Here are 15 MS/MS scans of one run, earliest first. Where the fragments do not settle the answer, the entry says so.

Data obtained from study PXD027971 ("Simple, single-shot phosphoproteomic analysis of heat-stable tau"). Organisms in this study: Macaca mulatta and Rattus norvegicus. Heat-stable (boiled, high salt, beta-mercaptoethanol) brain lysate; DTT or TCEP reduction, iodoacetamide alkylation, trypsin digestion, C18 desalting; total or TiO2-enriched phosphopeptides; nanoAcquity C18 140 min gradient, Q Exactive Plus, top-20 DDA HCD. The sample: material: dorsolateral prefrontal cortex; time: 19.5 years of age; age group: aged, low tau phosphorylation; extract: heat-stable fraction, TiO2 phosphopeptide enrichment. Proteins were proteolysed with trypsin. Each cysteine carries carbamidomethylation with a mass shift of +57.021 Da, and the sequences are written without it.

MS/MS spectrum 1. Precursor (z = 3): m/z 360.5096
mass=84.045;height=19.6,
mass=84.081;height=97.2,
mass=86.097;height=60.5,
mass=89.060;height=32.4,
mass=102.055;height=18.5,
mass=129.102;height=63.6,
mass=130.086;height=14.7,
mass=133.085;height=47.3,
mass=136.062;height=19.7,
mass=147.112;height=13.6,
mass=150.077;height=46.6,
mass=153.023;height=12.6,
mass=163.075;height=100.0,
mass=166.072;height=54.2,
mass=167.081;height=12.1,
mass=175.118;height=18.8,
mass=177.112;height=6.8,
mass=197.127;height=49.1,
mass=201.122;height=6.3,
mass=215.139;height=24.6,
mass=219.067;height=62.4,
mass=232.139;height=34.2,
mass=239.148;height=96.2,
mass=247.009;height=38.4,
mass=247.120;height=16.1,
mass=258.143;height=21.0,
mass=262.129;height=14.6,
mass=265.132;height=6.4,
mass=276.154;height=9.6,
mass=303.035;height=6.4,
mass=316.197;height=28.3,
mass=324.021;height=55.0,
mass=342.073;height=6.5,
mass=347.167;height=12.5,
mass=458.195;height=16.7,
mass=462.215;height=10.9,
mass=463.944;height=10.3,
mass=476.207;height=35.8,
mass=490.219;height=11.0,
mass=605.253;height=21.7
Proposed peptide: KS(ph)PPKADEK (0.90)
Peak annotations:
mz,ion
84.081,imm K-17
129.102,y1-18
476.207,y8^2+
258.143,y2-18
84.045,imm E-18
102.055,imm E
458.195,b8-18^2+
130.086,y1-17
147.112,y1
462.215,y4
276.154,y2

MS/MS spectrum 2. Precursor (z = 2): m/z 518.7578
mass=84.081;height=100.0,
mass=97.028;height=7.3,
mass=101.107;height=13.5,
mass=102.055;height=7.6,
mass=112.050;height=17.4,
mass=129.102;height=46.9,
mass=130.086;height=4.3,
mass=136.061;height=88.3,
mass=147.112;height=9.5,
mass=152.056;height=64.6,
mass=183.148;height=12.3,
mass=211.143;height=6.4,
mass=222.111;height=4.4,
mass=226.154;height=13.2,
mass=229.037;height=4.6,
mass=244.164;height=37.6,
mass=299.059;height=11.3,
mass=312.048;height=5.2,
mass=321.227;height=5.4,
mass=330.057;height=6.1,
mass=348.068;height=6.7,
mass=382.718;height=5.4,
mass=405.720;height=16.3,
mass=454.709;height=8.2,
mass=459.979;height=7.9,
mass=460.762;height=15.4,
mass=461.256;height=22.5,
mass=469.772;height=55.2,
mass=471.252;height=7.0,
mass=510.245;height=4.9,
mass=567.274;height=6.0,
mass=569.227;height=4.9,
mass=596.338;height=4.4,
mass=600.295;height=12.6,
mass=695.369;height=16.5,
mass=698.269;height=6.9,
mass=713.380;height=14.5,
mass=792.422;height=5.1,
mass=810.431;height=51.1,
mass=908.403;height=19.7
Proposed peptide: KPIETGS(ph)PK (0.90) / KPIET(ph)GSPK (0.05)
Peak annotations (first sequence):
mz,ion
84.081,imm K-17
469.772,precursor-98^2+
810.431,y8-98
129.102,y1-18
244.164,y2
908.403,y8
695.369,b7-98
405.720,y8-98^2+
713.380,y7-98
101.107,a1
226.154,b2
600.295,y6-98
183.148,internal-PI-28
147.112,y1
454.709,y8^2+
102.055,imm E
471.252,y5-98
698.269,y6
211.143,internal-PI
321.227,b3-18
792.422,b8-98
569.227,y5
510.245,precursor-17^2+
130.086,y1-17

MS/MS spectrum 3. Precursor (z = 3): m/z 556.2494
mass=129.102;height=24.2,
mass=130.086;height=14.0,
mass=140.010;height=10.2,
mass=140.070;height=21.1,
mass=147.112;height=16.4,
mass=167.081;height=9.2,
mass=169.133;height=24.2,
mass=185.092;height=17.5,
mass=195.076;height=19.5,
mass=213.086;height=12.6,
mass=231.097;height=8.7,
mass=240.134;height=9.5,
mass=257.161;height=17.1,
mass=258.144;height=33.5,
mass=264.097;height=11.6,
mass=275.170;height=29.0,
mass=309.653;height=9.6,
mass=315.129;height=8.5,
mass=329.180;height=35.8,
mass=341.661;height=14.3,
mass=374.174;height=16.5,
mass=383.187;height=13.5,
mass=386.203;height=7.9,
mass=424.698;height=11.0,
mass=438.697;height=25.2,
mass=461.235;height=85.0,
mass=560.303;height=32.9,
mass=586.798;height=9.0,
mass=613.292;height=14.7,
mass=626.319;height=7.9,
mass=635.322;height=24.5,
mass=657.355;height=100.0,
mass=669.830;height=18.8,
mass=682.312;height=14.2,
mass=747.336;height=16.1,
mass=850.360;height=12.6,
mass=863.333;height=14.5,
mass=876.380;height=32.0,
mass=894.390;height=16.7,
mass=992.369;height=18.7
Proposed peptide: ETS(ph)PTREEPVGEQK (0.98)
Peak annotations:
mz,ion
657.355,y6
461.235,y4
329.180,y6^2+
258.144,y2-17
560.303,y5
275.170,y2
635.322,y11^2+
129.102,y1-18
669.830,y12-98^2+
992.369,b8-18
257.161,y2-18
147.112,y1
613.292,internal-PTREE
863.333,b7-18
130.086,y1-17
213.086,b2-18
586.798,y10^2+
231.097,b2
315.129,internal-GEQ
626.319,y11-18^2+
386.203,y3-18

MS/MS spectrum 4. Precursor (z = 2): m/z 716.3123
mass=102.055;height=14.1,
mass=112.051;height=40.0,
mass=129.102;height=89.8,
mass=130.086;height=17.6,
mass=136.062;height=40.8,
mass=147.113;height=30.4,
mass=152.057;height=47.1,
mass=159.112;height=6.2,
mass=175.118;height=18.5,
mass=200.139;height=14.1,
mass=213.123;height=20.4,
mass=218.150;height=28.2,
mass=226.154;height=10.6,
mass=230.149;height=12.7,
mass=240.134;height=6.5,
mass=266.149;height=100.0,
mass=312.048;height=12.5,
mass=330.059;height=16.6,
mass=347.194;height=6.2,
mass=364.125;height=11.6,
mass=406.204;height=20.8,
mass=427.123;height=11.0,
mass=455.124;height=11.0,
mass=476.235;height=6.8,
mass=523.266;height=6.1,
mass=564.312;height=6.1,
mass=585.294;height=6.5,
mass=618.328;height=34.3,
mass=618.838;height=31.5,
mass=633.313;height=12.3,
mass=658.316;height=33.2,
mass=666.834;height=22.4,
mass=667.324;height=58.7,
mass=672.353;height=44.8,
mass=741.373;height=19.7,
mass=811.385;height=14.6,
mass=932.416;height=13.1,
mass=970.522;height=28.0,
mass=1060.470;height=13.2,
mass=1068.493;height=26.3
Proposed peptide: S(ph)PVTKS(ph)PVEEAK (0.98)
Peak annotations:
mz,ion
266.149,b3-98
129.102,y1-18
667.324,precursor-98^2+
672.353,y6
147.113,y1
218.150,y2
970.522,y9-98
1068.493,y9
741.373,y7-98
130.086,y1-17
102.055,imm E
200.139,y2-18
364.125,b3
476.235,y4
347.194,y3

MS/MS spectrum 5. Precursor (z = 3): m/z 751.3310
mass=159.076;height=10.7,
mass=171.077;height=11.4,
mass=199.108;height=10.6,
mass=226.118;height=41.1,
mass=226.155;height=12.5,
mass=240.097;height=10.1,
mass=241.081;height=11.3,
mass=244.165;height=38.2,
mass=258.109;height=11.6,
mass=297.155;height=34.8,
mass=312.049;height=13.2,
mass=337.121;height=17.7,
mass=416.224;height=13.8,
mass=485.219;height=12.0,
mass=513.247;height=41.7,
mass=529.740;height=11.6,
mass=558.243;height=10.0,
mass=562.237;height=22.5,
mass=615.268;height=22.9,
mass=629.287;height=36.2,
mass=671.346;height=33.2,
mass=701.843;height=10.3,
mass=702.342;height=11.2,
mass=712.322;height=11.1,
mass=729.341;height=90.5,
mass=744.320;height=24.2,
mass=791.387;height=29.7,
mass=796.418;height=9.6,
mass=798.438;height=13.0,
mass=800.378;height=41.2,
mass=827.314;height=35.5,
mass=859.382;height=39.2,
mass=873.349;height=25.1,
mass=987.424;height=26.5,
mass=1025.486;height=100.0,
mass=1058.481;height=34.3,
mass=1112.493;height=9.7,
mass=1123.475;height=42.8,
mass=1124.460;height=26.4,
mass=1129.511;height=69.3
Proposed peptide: KGEGDAATEQAAPQAPASS(ph)EEK (0.45) / KGEGDAATEQAAPQAPAS(ph)SEEK (0.40)
Peak annotations (first sequence):
mz,ion
1025.486,y10-98
729.341,y7-98
1129.511,b12
1123.475,y10
513.247,y10-98^2+
800.378,y8-98
226.118,internal-PQ
859.382,b9
629.287,b7
827.314,y7
297.155,b3-18
1058.481,b11
987.424,b10
562.237,y10^2+
485.219,b10-18^2+
258.109,internal-EQ
529.740,b11^2+
712.322,b8-18
159.076,internal-AS
240.097,internal-EQ-18
558.243,b6
1112.493,b12-17

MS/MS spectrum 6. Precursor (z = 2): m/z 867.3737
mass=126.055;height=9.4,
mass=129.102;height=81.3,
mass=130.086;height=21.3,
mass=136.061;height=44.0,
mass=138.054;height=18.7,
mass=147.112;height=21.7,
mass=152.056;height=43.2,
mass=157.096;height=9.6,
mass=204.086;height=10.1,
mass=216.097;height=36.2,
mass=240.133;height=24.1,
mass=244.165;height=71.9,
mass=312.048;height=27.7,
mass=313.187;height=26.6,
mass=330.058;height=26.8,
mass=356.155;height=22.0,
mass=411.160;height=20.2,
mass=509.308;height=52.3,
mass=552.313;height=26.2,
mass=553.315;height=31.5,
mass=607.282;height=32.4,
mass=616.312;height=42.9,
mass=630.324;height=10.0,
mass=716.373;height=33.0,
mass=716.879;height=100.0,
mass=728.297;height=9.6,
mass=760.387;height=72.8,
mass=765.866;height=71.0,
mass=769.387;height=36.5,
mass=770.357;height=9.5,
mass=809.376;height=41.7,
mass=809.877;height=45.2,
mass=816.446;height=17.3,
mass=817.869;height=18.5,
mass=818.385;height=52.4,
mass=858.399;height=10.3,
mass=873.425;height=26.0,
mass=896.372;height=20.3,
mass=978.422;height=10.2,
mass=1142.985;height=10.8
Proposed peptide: NTSAEKELSS(ph)PVS(ph)PK (0.75) / NTSAEKELS(ph)SPVS(ph)PK (0.15)
Peak annotations (first sequence):
mz,ion
129.102,y1-18
244.165,y2
818.385,precursor-98^2+
509.308,y5-98
216.097,b2
607.282,y5
313.187,y3-98
873.425,b8
356.155,b4-18
147.112,y1
130.086,y1-17
411.160,y3

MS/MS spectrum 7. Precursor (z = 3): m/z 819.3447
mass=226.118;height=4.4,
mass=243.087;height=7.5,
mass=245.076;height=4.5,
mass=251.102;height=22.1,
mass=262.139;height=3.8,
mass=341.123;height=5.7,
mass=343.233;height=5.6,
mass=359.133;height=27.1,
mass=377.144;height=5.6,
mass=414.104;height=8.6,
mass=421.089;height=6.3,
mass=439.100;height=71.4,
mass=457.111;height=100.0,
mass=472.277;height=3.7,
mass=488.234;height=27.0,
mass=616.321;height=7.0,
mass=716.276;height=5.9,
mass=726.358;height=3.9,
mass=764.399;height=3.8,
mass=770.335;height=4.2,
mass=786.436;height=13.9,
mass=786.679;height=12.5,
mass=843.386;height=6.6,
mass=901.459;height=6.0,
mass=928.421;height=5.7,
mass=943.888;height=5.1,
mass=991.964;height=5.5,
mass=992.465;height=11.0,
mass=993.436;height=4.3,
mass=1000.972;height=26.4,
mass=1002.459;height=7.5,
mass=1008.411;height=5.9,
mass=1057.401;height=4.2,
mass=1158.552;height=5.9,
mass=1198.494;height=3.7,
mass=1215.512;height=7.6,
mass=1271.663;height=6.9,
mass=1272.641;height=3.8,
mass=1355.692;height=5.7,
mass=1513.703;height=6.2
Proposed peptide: GEAERGS(ph)GGSSGDELREDDEPVK (0.20) / GEAERGSGGS(ph)SGDELREDDEPVK (0.20) / GEAERGSGGSS(ph)GDELREDDEPVK (0.20)
Peak annotations (first sequence):
mz,ion
786.679,precursor-98^3+
1008.411,b20-98^2+
343.233,y3
943.888,b19-98^2+
1057.401,b20^2+
472.277,y4

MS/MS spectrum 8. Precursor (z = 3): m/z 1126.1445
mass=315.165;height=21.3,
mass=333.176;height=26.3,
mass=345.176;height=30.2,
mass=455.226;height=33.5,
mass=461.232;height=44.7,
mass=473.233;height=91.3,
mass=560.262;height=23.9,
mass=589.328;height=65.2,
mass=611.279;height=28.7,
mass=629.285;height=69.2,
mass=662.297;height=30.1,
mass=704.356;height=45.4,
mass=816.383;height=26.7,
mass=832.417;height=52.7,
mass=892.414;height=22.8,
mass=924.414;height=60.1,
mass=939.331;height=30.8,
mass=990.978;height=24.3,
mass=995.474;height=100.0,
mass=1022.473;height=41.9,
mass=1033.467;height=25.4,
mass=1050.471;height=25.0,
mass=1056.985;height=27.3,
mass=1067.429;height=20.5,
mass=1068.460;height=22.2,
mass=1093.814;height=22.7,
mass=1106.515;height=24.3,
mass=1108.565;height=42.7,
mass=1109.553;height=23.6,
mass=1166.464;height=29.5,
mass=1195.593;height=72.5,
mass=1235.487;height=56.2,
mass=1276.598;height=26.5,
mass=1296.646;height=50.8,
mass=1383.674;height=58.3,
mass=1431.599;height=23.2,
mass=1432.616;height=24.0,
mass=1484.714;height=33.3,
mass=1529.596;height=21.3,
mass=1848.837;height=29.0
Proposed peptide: SEKQSS(ph)PDQVS(ph)PVSEM(ox)TSTSLYQDKQEGK (0.95)
Peak annotations:
mz,ion
995.474,y8
473.233,b4
1195.593,y10
629.285,b6-98
589.328,y5
924.414,y16^2+
1383.674,y12
1235.487,b11-98
832.417,y7
1296.646,y11
704.356,y6
461.232,y4
1108.565,y9
1022.473,y18^2+
455.226,b4-18
1484.714,y13
939.331,b8
345.176,b3
1166.464,b10
1056.985,y19-98^2+
816.383,y14^2+
1276.598,y23-98^2+
333.176,y3
1106.515,y20-98^2+
560.262,b5
1431.599,b13-98
892.414,y16-64^2+
315.165,y3-18
1529.596,b13

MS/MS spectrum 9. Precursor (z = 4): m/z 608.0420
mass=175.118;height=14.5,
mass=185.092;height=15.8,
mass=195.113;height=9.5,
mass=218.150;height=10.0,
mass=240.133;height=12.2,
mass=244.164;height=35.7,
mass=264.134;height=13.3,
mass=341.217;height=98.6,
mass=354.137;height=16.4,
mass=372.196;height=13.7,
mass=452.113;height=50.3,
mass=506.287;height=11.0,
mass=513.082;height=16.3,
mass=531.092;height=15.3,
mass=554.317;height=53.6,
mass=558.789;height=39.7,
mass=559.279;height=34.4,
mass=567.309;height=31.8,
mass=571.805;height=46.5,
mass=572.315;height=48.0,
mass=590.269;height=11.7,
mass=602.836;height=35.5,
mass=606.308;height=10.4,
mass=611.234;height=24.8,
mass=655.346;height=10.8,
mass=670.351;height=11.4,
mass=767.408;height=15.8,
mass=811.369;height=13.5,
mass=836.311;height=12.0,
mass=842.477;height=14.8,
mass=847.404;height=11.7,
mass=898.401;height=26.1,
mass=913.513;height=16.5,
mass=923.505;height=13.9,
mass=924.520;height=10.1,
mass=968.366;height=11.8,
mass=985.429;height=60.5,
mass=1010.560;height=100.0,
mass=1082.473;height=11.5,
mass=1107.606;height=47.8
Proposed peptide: AASSDQLRDNS(ph)PPPAFKPEPPK (0.55) / AASS(ph)DQLRDNSPPPAFKPEPPK (0.15) / AAS(ph)SDQLRDNSPPPAFKPEPPK (0.15)
Peak annotations (first sequence):
mz,ion
1010.560,y9
341.217,y3
554.317,y10^2+
1107.606,y10
244.164,y2
602.836,y11^2+
567.309,y5
913.513,y8
842.477,y7
670.351,internal-PAFKPE
195.113,internal-PP

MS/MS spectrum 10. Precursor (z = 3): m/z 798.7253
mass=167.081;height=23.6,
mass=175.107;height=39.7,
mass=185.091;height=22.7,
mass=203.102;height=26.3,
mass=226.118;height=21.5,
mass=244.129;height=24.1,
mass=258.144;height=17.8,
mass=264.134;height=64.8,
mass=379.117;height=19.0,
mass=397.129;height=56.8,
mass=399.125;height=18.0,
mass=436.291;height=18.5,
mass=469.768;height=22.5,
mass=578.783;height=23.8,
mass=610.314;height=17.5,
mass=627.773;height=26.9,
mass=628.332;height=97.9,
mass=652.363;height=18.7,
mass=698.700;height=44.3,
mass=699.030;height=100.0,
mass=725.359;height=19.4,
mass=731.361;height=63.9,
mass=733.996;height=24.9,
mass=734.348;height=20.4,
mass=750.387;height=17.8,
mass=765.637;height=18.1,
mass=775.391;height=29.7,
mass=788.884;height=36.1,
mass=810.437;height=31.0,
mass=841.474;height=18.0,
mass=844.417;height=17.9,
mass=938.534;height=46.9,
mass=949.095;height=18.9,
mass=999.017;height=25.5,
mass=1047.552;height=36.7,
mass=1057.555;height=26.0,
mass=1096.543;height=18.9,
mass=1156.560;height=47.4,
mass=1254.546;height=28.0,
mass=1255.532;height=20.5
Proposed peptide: TTPPLKTDSAKPSQS(ph)FPPTGEK (0.85)
Peak annotations:
mz,ion
628.332,y6
731.361,y20^3+
1156.560,y11-98
175.107,a2
1047.552,y20-98^2+
775.391,y7
1254.546,y11
627.773,y11^2+
203.102,b2
999.017,y19-98^2+
578.783,y11-98^2+
185.091,b2-18
1096.543,y20^2+
652.363,internal-PPLKTD
436.291,internal-PPLK
844.417,y8-98
258.144,y2-18
610.314,y6-18

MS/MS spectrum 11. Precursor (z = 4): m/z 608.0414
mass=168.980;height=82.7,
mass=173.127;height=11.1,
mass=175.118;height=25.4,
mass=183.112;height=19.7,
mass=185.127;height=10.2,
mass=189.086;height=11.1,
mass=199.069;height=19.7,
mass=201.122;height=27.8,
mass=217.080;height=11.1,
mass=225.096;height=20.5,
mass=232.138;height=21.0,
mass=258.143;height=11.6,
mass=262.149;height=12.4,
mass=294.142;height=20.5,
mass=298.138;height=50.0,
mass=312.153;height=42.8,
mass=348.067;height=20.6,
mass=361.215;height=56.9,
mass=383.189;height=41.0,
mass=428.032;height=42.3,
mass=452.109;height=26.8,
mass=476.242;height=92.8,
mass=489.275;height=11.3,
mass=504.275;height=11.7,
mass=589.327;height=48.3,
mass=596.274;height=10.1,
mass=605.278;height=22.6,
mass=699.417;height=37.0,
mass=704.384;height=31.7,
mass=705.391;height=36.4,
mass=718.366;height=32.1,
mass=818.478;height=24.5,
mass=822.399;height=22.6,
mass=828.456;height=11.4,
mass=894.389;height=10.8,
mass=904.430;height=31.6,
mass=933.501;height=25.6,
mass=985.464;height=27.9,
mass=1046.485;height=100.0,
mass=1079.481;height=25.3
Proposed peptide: ESLALQGSHEKDTEGEELDVSR (0.90)
Peak annotations:
mz,ion
476.242,y4
361.215,y3
589.327,y5
312.153,b3-18
383.189,b4-18
718.366,y6
904.430,y8
175.118,y1
199.069,b2-18
262.149,y2
217.080,b2
189.086,a2
894.389,y16^2+

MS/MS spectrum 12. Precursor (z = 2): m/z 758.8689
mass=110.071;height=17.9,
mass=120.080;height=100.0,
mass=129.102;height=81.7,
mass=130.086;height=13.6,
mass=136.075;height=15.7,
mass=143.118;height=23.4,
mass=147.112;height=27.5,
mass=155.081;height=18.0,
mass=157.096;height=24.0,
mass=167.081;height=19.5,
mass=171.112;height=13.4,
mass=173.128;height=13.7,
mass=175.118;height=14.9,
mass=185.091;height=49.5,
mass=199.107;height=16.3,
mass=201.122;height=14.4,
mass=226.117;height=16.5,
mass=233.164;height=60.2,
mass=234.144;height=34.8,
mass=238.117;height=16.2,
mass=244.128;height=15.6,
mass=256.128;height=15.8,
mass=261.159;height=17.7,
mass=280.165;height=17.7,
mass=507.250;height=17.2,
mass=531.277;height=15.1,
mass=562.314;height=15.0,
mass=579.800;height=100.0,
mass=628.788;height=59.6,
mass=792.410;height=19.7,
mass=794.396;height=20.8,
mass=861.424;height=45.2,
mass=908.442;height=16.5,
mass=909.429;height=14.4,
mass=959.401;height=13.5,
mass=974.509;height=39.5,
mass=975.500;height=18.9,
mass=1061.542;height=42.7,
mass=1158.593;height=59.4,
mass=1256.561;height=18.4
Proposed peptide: FLPSIS(ph)TENTLSK (0.95)
Peak annotations:
mz,ion
120.080,imm F
579.800,y11-98^2+
129.102,y1-18
233.164,a2
628.788,y11^2+
1158.593,y11-98
185.091,internal-PS
861.424,y8-98
1061.542,y10-98
974.509,y9-98
234.144,y2
147.112,y1
157.096,internal-PS-28
792.410,y7
167.081,internal-PS-18
1256.561,y11
261.159,b2
531.277,y10-98^2+
562.314,y5
201.122,internal-SI
173.128,internal-SI-28
130.086,y1-17
959.401,y8

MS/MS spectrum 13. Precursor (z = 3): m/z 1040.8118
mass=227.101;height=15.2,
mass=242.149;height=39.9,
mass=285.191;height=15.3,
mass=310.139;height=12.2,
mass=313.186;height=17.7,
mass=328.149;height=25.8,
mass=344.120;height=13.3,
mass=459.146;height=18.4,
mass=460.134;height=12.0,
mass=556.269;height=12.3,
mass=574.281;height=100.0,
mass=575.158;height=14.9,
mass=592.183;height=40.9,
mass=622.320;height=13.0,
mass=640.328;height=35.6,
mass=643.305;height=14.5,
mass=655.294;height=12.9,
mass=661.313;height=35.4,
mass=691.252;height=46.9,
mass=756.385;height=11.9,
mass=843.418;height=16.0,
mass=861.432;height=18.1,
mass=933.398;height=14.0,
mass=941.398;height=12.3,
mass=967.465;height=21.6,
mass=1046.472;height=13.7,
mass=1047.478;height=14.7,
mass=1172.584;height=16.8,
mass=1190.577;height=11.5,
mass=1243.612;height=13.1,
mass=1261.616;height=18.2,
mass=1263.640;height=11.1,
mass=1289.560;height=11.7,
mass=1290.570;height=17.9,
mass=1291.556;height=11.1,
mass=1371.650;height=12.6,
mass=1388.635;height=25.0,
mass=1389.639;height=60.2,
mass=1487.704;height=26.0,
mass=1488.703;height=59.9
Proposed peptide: AGLAPETPETPAGAS(ph)ETAQATDLSLSPGGESK (0.25) / AGLAPETPETPAGASETAQATDLSLS(ph)PGGESK (0.20) / AGLAPETPETPAGASET(ph)AQATDLSLSPGGESK (0.15) / AGLAPETPETPAGASETAQATDLS(ph)LSPGGESK (0.15)
Peak annotations (first sequence):
mz,ion
574.281,y6
242.149,b3
640.328,b7
661.313,y7
1487.704,y30-18^2+
328.149,internal-PET
967.465,b10
1261.616,y13
861.432,y9
313.186,b4
1172.584,y12-18
843.418,y9-18
285.191,a4
227.101,internal-PE
643.305,y7-18
1243.612,y13-18
622.320,b7-18
655.294,internal-PETPET
1371.650,y14-18
556.269,y6-18
310.139,internal-PET-18
756.385,y8-18
1190.577,y12
1263.640,b14
1291.556,y26^2+

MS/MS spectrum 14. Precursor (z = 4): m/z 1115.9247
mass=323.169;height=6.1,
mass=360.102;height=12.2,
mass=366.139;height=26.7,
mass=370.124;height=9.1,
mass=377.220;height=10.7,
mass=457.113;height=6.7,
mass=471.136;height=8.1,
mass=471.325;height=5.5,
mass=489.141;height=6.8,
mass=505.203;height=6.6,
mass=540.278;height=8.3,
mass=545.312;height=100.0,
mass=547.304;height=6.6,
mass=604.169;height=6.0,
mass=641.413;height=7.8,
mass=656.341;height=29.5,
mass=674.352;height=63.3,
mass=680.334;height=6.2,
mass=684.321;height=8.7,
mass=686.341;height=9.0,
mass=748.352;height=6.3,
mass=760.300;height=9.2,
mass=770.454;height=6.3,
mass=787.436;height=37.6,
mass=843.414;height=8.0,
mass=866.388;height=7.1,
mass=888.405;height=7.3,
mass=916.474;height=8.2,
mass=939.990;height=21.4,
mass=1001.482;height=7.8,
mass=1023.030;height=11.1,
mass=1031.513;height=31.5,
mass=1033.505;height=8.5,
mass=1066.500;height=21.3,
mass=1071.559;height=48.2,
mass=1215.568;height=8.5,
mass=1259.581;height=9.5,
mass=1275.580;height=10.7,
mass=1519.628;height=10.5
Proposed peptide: NAKKEDSDEEEEDDSEEDDEDDEDEDEDEDEIEPAVMK (0.90)
Peak annotations:
mz,ion
545.312,y5
674.352,y6
787.436,y7
1031.513,y9
656.341,y6-18
360.102,internal-EDD
377.220,y3
1275.580,y11
1519.628,b13
760.300,b13^2+
686.341,b6
916.474,y8
888.405,b8
489.141,internal-EEDD

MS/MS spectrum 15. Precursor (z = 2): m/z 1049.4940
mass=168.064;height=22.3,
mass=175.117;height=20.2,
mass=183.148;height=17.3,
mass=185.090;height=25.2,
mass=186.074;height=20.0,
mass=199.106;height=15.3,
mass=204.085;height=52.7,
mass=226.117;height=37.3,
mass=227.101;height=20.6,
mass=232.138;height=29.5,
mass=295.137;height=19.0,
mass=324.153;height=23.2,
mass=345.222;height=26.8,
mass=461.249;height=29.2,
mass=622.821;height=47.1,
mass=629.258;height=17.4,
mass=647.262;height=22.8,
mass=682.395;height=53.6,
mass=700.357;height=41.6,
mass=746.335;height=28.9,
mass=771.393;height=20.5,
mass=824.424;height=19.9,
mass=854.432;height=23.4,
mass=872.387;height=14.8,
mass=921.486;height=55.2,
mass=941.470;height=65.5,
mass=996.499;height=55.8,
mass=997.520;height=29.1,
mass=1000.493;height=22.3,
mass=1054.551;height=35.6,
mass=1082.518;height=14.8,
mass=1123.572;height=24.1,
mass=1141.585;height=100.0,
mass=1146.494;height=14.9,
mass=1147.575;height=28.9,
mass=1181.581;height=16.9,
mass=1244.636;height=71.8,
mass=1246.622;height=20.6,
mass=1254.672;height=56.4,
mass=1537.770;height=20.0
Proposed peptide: VSFEDS(ph)VISLSGDHSIIGR (0.90) / VS(ph)FEDSVISLSGDHSIIGR (0.10)
Peak annotations (first sequence):
mz,ion
1141.585,y11
941.470,y9
1254.672,y12
682.395,y6
1054.551,y10
232.138,y2
746.335,b7-98
345.222,y3
1123.572,y11-18
854.432,y8
647.262,b6-98
1000.493,precursor-98^2+
175.117,y1
1537.770,y15-98